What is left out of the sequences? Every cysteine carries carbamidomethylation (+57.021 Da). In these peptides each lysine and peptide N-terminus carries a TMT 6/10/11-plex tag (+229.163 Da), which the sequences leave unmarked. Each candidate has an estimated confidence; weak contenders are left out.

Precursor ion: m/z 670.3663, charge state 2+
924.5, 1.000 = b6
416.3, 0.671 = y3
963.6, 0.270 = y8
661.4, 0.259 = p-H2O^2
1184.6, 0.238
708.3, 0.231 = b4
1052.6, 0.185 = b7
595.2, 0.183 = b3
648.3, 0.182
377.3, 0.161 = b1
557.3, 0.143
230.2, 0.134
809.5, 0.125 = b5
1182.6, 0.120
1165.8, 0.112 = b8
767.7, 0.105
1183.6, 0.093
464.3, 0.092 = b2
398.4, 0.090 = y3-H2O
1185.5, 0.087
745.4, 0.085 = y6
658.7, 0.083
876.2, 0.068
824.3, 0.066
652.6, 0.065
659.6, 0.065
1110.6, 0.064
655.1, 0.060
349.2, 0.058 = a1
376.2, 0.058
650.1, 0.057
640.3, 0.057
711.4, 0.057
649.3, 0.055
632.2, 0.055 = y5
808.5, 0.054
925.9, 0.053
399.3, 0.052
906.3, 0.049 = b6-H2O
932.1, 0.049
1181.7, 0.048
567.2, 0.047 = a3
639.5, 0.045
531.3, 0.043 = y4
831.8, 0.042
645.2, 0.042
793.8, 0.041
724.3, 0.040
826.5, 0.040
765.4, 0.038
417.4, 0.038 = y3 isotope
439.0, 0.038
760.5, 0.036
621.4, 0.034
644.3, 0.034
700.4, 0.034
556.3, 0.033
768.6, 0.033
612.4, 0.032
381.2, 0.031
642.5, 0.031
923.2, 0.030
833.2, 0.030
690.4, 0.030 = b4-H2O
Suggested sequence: FSMITDQLR
Match confidence: 0.99
Molecular formula: C56[13C]4H99N14[15N]O17S; Calculated monoisotopic mass: 1338.7169 Da; Backbone bonds with an ion: 8 of 8; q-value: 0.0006; Protein match: Dynein heavy chain 5 (PAPYR_5946, A0ABQ8UM14); Location: 278-286; Species: Paratrimastix pyriformis; Neutral mass: 1338.718 Da

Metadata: The sample originates from Paratrimastix pyriformis. Conditions of this sample: material: cells; tmt channels: differential centrifugation subcellular fractions (LOPIT). For digestion, trypsin was used. The spectra come from Orbitrap Fusion, and fragmentation was by CID. Low-resolution MS/MS; allow 0.5 m/z on fragment masses.